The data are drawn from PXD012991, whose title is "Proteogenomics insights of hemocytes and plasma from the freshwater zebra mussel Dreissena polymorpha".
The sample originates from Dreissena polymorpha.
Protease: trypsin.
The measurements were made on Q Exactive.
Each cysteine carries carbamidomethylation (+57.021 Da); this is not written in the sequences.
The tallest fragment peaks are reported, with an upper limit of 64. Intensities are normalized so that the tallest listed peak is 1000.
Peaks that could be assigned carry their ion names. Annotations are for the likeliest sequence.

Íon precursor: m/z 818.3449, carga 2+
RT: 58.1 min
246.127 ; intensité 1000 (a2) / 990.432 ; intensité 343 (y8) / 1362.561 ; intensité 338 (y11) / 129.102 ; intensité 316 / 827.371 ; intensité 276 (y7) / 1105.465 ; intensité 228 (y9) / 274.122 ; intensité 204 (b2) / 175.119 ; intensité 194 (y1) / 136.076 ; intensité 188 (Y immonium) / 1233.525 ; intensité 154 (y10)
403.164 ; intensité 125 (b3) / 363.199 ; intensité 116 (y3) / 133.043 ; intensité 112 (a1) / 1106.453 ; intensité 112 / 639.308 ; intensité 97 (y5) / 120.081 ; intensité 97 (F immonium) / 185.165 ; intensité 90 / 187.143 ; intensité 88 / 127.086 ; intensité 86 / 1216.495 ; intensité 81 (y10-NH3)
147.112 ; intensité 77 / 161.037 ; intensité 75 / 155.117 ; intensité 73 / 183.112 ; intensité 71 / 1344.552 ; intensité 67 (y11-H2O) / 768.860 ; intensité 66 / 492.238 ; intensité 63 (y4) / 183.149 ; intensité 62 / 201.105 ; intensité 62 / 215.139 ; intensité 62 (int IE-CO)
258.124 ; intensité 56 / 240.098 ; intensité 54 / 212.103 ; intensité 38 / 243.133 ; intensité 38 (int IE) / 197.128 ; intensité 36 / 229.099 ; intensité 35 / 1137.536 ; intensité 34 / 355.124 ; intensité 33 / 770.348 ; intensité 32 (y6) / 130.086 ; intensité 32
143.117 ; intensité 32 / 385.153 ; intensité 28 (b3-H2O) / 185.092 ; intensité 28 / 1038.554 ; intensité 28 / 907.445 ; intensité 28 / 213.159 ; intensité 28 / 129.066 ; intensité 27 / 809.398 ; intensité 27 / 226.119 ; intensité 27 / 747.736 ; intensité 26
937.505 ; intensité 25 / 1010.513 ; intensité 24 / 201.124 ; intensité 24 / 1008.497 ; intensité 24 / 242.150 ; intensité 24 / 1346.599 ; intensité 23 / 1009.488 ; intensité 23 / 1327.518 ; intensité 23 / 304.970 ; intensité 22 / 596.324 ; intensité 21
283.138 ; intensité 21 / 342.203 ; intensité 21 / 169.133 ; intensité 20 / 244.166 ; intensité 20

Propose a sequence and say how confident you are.
1. CIEQDYGMFESTR (confidence 99%)

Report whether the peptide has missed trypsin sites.
It has none.

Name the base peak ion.
m/z 246.127 = a2; the first 2 residues (CI), charge 1+, minus CO.